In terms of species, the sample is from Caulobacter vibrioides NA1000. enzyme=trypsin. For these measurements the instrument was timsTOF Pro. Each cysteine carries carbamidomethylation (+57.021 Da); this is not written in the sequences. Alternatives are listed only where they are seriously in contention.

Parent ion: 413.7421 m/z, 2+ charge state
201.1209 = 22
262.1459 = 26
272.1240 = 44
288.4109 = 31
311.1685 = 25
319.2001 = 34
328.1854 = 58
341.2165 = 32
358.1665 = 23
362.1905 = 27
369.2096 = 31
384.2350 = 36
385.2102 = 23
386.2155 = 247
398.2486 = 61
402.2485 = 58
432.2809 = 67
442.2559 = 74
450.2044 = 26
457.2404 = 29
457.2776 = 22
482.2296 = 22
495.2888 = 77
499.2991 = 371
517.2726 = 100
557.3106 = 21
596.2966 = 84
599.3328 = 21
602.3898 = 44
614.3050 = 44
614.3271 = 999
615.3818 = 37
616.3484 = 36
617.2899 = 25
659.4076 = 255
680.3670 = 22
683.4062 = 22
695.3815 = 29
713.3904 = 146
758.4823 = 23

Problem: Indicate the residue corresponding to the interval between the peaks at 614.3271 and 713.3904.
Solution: The difference is 99.0633, which corresponds to valine (V), residue mass 99.0684.

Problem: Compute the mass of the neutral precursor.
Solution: M = (m/z − 1.00728) × 2 = 825.470 Da.

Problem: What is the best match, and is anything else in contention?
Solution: LVDLGGRP (confidence 0.99)

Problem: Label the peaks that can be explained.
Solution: y6 at 614.3271; y5 at 499.2991; y4 at 386.2155; y7 at 713.3904; b3 at 328.1854; internal-LGGR at 384.2350; y7-H2O at 695.3815; internal-VDLG at 385.2102

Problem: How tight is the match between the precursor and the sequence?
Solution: Calculation gives m/z 413.7427, hence an error of -1.5 ppm.

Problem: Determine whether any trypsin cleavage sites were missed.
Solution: No site was missed.

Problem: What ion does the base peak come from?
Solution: The ion y6 accounts for m/z 614.3271: the last 6 residues (DLGGRP), charge 1+.

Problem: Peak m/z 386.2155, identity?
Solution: The ion observed at m/z 386.2155 is y4. It represents the last 4 residues (GGRP), charge 1+.